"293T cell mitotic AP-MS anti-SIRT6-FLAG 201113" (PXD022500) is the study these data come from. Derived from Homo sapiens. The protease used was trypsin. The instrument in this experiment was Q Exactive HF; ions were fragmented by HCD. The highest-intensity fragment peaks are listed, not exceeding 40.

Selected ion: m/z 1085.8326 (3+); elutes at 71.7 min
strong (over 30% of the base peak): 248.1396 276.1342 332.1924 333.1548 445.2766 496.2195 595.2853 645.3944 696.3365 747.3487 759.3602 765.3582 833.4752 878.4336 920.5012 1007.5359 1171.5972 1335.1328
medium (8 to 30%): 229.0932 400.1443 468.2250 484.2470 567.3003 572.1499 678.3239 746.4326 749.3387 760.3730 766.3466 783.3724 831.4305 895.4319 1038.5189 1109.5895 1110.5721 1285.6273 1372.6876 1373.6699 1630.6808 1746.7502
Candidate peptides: {"(+57.02)-FAGYVTSIAATELEDDDDDYSSSTSLLGQK": "75%", "other": "25%"}
Neutral mass: 3254.476 Da
Peak identities: 248.1396 -> a2; 276.1342 -> b2; 332.1924 -> y3; 333.1548 -> b3; 445.2766 -> y4; 468.2250 -> a4; 496.2195 -> b4; 595.2853 -> b5; 645.3944 -> y6; 678.3239 -> b6-H2O; 696.3365 -> b6; 746.4326 -> y7; 749.3387 -> y14-H2O++; 765.3582 -> b7-H2O; 783.3724 -> b7; 833.4752 -> y8; 878.4336 -> b8-H2O; 920.5012 -> y9; 1007.5359 -> y10; 1038.5189 -> b10; 1285.6273 -> y12; 1630.6808 -> y15